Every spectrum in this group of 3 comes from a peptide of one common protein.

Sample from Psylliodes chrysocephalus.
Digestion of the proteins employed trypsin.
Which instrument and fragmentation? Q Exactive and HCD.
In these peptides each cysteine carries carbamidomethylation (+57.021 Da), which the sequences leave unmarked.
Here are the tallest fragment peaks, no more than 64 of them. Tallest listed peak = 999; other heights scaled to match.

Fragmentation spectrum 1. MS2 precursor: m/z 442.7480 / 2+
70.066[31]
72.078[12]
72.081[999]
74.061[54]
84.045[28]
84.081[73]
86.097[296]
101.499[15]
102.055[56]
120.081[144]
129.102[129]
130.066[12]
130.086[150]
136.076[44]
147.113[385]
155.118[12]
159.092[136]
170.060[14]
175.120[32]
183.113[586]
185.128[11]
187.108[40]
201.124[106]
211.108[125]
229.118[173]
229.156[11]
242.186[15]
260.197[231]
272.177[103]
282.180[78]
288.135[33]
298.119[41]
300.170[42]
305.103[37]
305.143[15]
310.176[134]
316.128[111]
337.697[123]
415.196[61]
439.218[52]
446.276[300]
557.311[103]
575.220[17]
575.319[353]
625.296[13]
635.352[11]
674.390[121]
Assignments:
- 72.081: immonium V
- 84.045: a1
- 84.081: immonium K-NH3
- 86.097: immonium L/I
- 102.055: immonium E
- 129.102: y1-H2O
- 130.086: y1-NH3
- 147.113: y1
- 159.092: immonium W
- 183.113: a2
- 201.124: internal-VE-CO
- 211.108: b2
- 229.118: internal-VE
- 242.186: y2-H2O
- 260.197: y2
- 272.177: internal-WI-CO
- 282.180: a3
- 288.135: internal-EW-CO
- 298.119: internal-EW-H2O
- 300.170: internal-WI
- 310.176: b3
- 316.128: internal-EW
- 337.697: y5^2+
- 415.196: internal-VEW
- 439.218: b4
- 446.276: y3
- 557.311: y4-H2O
- 575.319: y4
- 625.296: b5
- 674.390: y5
Peptide: (pyro)-QVVEWIK (prob. 0.99)

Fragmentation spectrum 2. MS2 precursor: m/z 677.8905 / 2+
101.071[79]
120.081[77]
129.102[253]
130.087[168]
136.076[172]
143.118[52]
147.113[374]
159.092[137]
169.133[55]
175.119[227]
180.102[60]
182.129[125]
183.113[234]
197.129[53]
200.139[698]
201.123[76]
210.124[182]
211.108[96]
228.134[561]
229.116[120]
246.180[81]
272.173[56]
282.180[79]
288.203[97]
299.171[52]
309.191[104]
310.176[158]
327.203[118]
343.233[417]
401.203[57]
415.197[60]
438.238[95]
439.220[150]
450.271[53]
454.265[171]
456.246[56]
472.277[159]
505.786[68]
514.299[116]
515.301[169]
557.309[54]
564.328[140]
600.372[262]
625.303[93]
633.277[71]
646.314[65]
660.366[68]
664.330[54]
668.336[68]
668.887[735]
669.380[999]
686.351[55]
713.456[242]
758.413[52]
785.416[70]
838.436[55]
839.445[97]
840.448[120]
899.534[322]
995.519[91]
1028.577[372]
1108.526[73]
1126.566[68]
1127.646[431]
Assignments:
- 101.071: a1
- 129.102: y1-H2O
- 130.087: y1-NH3
- 147.113: y1
- 159.092: immonium W
- 169.133: internal-PV-CO
- 197.129: internal-PV
- 200.139: a2
- 201.123: internal-VE-CO
- 210.124: b2-H2O
- 211.108: b2-NH3
- 228.134: b2
- 229.116: internal-VE
- 246.180: y2
- 309.191: b3-H2O
- 310.176: b3-NH3
- 327.203: b3
- 343.233: y3
- 415.197: internal-VEW
- 438.238: b4-H2O
- 439.220: b4-NH3
- 450.271: y7^2+
- 454.265: y4-H2O
- 456.246: b4
- 472.277: y4
- 505.786: y8-H2O^2+
- 557.309: internal-EWIK
- 564.328: y9^2+
- 600.372: y5
- 625.303: b5-NH3
- 668.887: prec-H2O^2+
- 669.380: prec-NH3^2+
- 713.456: y6
- 899.534: y7
- 995.519: b8-NH3
- 1028.577: y8
- 1127.646: y9
Peptide: QVVEWIKEPVK (prob. 0.99)

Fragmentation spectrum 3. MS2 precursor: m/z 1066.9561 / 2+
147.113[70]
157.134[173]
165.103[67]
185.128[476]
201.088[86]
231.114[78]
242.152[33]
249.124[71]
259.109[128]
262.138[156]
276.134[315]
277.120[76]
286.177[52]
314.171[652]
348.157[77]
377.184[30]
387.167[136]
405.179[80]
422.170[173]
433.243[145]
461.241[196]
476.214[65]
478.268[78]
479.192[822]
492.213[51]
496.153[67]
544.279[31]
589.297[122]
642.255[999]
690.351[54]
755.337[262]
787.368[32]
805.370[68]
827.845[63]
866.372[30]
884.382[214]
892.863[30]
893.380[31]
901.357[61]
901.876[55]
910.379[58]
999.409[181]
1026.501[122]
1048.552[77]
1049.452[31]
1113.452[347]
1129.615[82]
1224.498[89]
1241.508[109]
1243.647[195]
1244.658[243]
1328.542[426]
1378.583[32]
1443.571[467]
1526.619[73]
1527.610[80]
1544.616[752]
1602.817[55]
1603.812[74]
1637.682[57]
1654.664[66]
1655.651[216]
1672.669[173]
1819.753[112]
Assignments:
- 147.113: y1
- 157.134: a2
- 185.128: b2
- 201.088: internal-AE
- 249.124: internal-EF-CO
- 259.109: internal-EF-H2O
- 262.138: y2
- 276.134: internal-FQ
- 277.120: internal-EF
- 286.177: a3
- 314.171: b3
- 348.157: internal-AEF
- 377.184: internal-FQT
- 387.167: internal-EFQ-H2O
- 405.179: internal-EFQ
- 422.170: y3
- 433.243: a4
- 461.241: b4
- 476.214: internal-AEFQ
- 479.192: y4
- 496.153: internal-YGCD
- 589.297: b5
- 642.255: y5
- 690.351: b6
- 755.337: y6
- 787.368: b7-H2O
- 805.370: b7
- 827.845: y14-H2O^2+
- 866.372: y7-H2O
- 884.382: y7
- 910.379: y15^2+
- 999.409: y8
- 1113.452: y9
- 1241.508: y10
- 1328.542: y11
- 1378.583: b12
- 1443.571: y12
- 1526.619: y13-H2O
- 1527.610: y13-H2O isotope
- 1544.616: y13
- 1637.682: b14-NH3
- 1654.664: y14-H2O
- 1655.651: y14-NH3
- 1672.669: y14
- 1819.753: y15
Peptide: LAEFQTDSQNDEIYGCDK (prob. 0.99)

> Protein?
NodB homology domain-containing protein (PSYICH_LOCUS74, A0A9P0CCV0).

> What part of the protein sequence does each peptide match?
QVVEWIK (311-317), QVVEWIKEPVK (311-321), LAEFQTDSQNDEIYGCDK (322-339).

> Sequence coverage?
Covered residues: 29/372 (8%).